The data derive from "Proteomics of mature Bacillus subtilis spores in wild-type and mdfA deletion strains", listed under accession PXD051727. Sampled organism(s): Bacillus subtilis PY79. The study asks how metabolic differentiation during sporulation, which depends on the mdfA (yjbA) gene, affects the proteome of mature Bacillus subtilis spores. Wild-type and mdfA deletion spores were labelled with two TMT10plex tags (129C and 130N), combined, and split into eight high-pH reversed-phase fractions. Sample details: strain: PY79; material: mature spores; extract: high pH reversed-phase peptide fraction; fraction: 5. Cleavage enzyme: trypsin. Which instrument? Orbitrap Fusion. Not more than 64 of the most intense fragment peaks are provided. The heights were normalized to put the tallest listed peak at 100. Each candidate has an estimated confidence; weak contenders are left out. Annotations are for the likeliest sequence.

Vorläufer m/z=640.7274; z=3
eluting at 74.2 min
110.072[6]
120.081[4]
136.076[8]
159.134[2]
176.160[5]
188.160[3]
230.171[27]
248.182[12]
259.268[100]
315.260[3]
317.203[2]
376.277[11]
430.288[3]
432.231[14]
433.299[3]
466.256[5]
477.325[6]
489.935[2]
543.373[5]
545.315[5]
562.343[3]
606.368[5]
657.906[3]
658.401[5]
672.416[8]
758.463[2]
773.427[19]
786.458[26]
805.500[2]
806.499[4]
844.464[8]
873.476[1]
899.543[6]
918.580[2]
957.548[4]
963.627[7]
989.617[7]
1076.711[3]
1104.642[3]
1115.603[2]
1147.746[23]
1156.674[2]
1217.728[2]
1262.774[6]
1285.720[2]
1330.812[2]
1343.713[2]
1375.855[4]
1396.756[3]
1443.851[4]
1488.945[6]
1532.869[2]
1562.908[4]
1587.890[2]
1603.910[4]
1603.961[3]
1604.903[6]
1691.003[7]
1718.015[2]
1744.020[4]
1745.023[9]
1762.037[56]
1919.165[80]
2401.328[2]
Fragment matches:
376.277 → y1+
477.325 → y2+
606.368 → y3+
963.627 → y4+
1076.711 → y5+
1147.746 → y6+
1262.774 → y7+
1375.855 → y8+
1488.945 → y9+
1603.961 → y10+
317.203 → b1+
432.231 → b2+
545.315 → b3+
658.401 → b4+
773.427 → b5+
844.464 → b6+
957.548 → b7+
657.906 → b8++
1443.851 → b9+
230.171 → tag ion
Possible peptides:
1. [+229.1629]-SDLLDAIK[+229.1629]ETK[+229.1629] - 99%
Chemical formula: C77[13C]12H153N16[15N]3O26; Calculated monoisotopic mass: 1919.1548 Da; Precursor error: +2.9 ppm; Explained intensity: 28%; Stretches of unproven order: none